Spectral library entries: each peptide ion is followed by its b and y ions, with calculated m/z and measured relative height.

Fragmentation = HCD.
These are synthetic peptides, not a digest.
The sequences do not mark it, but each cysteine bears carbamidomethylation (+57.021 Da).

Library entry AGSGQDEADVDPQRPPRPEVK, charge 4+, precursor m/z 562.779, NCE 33
129.0659 (17) "b2+", 147.1128 (12) "y1+", 216.0979 (8) "b3+", 246.1812 (12) "y2+", 273.1194 (6) "b4+", 401.1779 (3) "b5+", 401.9034 (26) "y10+++", 440.2457 (2) "y11+++", 472.2766 (2) "y4+", 473.2685 (9) "y12+++",
511.6108 (6) "y13+++", 516.2049 (2) "b6+", 535.2899 (11) "y14+++", 578.3041 (3) "y15+++", 602.3515 (100) "y10++", 616.6464 (9) "y16+++", 645.2474 (3) "b7+", 659.8649 (26) "y11++", 678.3397 (3) "y18+++", 707.3504 (4) "y19+++",
709.3992 (25) "y12++", 726.3575 (3) "y20+++", 766.9126 (40) "y13++", 802.4312 (44) "y14++", 822.4832 (5) "y7+", 866.9525 (15) "y15++", 924.4659 (27) "y16++"

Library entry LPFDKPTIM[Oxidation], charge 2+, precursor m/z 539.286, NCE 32
166.0532 (33) "y1+", 211.1441 (10) "b2+", 279.1373 (6) "y2+", 358.2125 (1) "b3+", 380.1850 (1) "y3+", 400.2211 (3) "b7++", 473.2395 (1) "b4+", 477.2378 (33) "y4+", 482.7440 (100) "y8++", 601.3344 (2) "b5+",
605.3327 (8) "y5+", 720.3597 (32) "y6+", 799.4349 (14) "b7+", 867.4280 (45) "y7+", 912.5189 (2) "b8+", 964.4808 (10) "y8+"

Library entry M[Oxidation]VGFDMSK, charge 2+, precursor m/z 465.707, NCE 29
147.1128 (13) "y1+", 234.1448 (22) "y2+", 247.1111 (16) "b2+", 304.1326 (5) "b3+", 314.1440 (10) "y5++", 365.1853 (26) "y3+", 480.2122 (18) "y4+", 566.2279 (2) "b5+", 627.2807 (9) "y5+", 684.3021 (100) "y6+",
783.3705 (13) "y7+"

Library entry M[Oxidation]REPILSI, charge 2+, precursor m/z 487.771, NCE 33
132.1019 (50) "y1+", 219.1339 (93) "y2+", 265.6232 (10) "b4++", 304.1438 (4) "b2+", 322.1653 (1) "b5++", 332.2180 (2) "y3+", 378.7073 (1) "b6++", 422.2233 (1) "b7++", 433.1864 (25) "b3+", 530.2391 (15) "b4+",
643.3232 (100) "b5+", 756.4073 (38) "b6+", 843.4393 (9) "b7+"

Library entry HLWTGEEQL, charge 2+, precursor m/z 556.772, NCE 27
132.1019 (100) "y1+", 251.1503 (16) "b2+", 260.1605 (13) "y2+", 538.2772 (18) "b4+", 595.2987 (17) "b5+", 724.3413 (86) "b6+", 853.3839 (64) "b7+", 981.4424 (89) "b8+"

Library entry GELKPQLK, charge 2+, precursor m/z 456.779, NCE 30
147.1128 (56) "y1+", 187.0713 (31) "b2+", 260.1969 (11) "y2+", 300.1554 (5) "b3+", 363.7473 (21) "y6++", 485.3082 (100) "y4+", 613.4032 (29) "y5+", 653.3617 (13) "b6+", 726.4872 (26) "y6+", 766.4457 (6) "b7+"

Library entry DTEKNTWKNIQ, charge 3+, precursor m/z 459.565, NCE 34
147.0764 (100) "y1+", 217.0819 (27) "b2+", 260.1605 (10) "y2+", 346.1245 (4) "b3+", 374.2034 (3) "y3+", 438.1983 (2) "b7++", 474.2195 (5) "b4+", 502.2984 (40) "y4+", 516.2853 (4) "y8++", 559.2673 (42) "b9++",
580.8066 (4) "y9++", 588.2624 (12) "b5+", 615.8093 (9) "b10++", 688.3777 (8) "y5+", 689.3101 (13) "b6+", 789.4254 (3) "y6+", 875.3893 (11) "b7+", 903.4683 (4) "y7+", 1003.4843 (8) "b8+"

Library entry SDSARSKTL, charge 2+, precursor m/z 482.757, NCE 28
132.1019 (11) "y1+", 203.0663 (27) "b2+", 233.1496 (45) "y2+", 290.0983 (7) "b3+", 366.6854 (6) "b7++", 381.7271 (60) "y7++", 417.2092 (91) "b8++", 439.2405 (14) "y8++", 448.2766 (3) "y4+", 517.2365 (6) "b5+",
604.2686 (4) "b6+", 604.3777 (6) "y5+", 675.4148 (8) "y6+", 732.3635 (100) "b7+", 762.4468 (38) "y7+", 833.4112 (10) "b8+", 877.4738 (6) "y8+"

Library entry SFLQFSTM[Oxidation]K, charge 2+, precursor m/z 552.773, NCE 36
147.1128 (11) "y1+", 235.1077 (100) "b2+", 294.1482 (24) "y2+", 348.1918 (10) "b3+", 379.1811 (1) "y6++", 395.1959 (22) "y3+", 476.2504 (2) "b4+", 482.2279 (31) "y4+", 629.2963 (52) "y5+", 757.3549 (22) "y6+",
870.4390 (21) "y7+"

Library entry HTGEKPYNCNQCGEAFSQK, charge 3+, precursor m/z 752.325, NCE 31
147.1128 (35) "y1+", 239.1139 (100) "b2+", 275.1714 (21) "y2+", 362.2034 (87) "y3+", 425.1779 (27) "b4+", 509.2718 (50) "y4+", 544.2349 (16) "b9++", 553.2729 (22) "b5+", 601.2564 (22) "b10++", 721.7930 (15) "y12++",
766.3730 (69) "y7+", 838.3330 (41) "b14++", 851.8511 (43) "y14++", 873.8516 (47) "b15++", 926.4036 (100) "y8+", 947.3858 (17) "b16++", 1008.9305 (64) "y17++", 1059.4543 (54) "y18++", 1168.5051 (15) "y10+", 1328.5358 (13) "y11+"

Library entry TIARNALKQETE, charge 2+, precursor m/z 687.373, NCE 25
148.0604 (10) "y1+", 215.1390 (13) "b2+", 249.1081 (22) "y2+", 286.1761 (2) "b3+", 378.1507 (10) "y3+", 434.7718 (2) "b8++", 442.2773 (6) "b4+", 498.8011 (42) "b9++", 506.2093 (33) "y4+", 544.7884 (2) "y9++",
556.3202 (4) "b5+", 563.3224 (100) "b10++", 580.3069 (15) "y10++", 613.8462 (69) "b11++", 627.3573 (15) "b6+", 634.3043 (33) "y5+", 636.8489 (2) "y11++", 740.4413 (69) "b7+", 747.3883 (6) "y6+", 818.4254 (1) "y7+",
868.5363 (67) "b8+", 932.4683 (2) "y8+", 996.5949 (17) "b9+", 1088.5695 (1) "y9+", 1125.6375 (6) "b10+", 1159.6066 (6) "y10+"